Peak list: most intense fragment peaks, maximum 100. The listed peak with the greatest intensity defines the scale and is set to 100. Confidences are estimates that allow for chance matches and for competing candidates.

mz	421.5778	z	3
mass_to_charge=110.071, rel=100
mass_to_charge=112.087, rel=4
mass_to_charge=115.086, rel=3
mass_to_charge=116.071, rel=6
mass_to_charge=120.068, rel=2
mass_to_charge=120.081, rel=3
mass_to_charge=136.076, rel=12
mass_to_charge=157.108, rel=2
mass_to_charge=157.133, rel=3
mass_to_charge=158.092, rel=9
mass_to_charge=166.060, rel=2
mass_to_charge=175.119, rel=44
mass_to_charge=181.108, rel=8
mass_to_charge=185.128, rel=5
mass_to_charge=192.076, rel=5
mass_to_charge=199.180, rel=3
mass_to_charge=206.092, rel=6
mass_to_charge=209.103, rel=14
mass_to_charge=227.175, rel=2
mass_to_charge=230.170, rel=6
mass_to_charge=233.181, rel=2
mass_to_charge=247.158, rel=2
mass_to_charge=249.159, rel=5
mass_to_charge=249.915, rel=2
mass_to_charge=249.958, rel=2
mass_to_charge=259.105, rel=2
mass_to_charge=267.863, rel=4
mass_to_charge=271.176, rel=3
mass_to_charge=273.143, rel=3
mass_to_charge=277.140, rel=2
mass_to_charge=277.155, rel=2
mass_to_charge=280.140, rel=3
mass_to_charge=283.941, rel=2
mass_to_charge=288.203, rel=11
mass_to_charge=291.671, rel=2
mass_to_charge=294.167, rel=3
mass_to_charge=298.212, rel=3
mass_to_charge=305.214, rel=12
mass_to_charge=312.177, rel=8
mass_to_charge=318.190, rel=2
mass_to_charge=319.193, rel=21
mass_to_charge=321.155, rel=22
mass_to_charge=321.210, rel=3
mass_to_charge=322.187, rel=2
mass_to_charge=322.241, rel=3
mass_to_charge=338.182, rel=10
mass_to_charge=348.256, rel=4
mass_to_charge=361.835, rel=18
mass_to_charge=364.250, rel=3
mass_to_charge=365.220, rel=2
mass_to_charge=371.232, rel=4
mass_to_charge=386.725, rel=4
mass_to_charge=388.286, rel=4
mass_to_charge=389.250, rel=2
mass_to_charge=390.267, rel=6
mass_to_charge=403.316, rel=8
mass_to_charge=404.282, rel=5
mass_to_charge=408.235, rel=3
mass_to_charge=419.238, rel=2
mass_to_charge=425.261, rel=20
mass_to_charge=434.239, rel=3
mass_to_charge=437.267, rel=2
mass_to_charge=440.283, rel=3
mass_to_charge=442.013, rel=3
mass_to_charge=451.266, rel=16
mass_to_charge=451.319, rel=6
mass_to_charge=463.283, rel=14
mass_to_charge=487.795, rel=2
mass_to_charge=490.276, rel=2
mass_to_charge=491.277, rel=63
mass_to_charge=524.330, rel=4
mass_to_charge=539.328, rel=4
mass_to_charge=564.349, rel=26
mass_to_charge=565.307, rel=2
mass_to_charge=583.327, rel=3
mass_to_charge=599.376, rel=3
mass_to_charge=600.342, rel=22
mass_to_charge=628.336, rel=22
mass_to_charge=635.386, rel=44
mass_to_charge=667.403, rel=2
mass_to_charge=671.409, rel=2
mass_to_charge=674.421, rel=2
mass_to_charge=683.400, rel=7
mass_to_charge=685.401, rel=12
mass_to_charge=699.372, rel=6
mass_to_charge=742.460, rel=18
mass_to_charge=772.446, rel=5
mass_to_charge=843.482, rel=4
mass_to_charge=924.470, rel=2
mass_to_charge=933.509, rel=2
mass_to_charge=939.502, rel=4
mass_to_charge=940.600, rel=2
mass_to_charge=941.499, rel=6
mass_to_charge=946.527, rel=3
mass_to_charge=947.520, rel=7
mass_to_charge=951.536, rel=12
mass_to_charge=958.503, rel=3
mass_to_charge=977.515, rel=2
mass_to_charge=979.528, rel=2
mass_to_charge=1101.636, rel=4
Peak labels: imm H (110.071), imm R-NH3 (112.087), imm Y (136.076), y1-H2O (157.108), int(AL-CO) (157.133), y1-NH3 (158.092), y1 (175.119), int(AH-CO) (181.108), int(AL) (185.128), int(LI-CO) (199.180), int(AH) (209.103), int(LI) (227.175), int(IY-CO) (249.159), int(IY) (277.155), int(AHA) (280.140), int(ALI) (298.212), cleaved tag (305.214), y2-NH3 (321.155), int(HAL) (322.187), y2 (338.182), y6++ (386.725), y3-NH3 (434.239), y3 (451.266), b2 (491.277), y4 (564.349), a3 (600.342), b3 (628.336), y5 (635.386), b4 (699.372), y6 (772.446), y7 (843.482)
Putative IDs:
1. (tmtpro)-DAHALIYR	firm
Modified residues: a TMTpro tag on the N-terminus | Formula: C51[13C]7H92N14[15N]2O15 | Share of listed intensity explained: 59% | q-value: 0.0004 | Protein match: Large ribosomal subunit protein mL39 (Mrpl39, Q9JKF7) | Precursor neutral mass: 1261.712 Da | Residues whose order the peaks leave open: none

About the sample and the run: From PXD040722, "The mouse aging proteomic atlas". Species: Mus musculus. Cleavage enzyme: trypsin. The peptides were measured on Orbitrap Fusion Lumos.